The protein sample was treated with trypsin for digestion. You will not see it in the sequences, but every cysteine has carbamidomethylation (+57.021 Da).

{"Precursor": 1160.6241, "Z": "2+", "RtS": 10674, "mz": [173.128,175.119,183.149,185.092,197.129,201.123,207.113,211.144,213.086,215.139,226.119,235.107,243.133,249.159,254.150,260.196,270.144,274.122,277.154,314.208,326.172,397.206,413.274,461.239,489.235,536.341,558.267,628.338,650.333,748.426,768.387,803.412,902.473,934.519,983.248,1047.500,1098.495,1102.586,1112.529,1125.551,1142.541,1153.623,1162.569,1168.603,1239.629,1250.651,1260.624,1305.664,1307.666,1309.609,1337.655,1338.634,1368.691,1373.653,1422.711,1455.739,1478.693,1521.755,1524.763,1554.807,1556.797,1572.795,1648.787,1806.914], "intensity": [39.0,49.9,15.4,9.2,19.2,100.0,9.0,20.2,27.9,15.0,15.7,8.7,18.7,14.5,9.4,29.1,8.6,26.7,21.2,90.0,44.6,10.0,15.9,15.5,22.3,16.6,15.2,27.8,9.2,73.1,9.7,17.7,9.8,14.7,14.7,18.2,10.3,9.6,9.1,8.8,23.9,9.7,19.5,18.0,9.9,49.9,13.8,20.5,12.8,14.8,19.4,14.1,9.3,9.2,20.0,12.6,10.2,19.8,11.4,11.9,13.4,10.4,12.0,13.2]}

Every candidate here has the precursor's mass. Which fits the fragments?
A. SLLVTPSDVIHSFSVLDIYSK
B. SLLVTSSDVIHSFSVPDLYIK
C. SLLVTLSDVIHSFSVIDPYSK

B, i.e. SLLVTSSDVIHSFSVPDLYIK. A count of matched b and y ions gives 5 for A, 12 for B and 5 for C.

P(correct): 99%
Peak identities:
| m/z | ion |
|---|---|
| 260.20 | y2 |
| 536.34 | y4 |
| 748.43 | y6 |
| 934.52 | y8 |
| 1168.60 | y10 |
| 1305.66 | y11 |
| 1806.91 | y16 |
| 201.12 | b2 |
| 314.21 | b3 |
| 413.27 | b4 |
| 803.41 | b8 |
| 902.47 | b9 |
| 1239.63 | b12 |
| 1572.80 | b15 |
| 1368.69 | b13-18 |
| 1455.74 | b14-18 |
| 1554.81 | b15-18 |
| 173.13 | a2 |
| 326.17 | int PDL |
| 489.24 | int PDLY |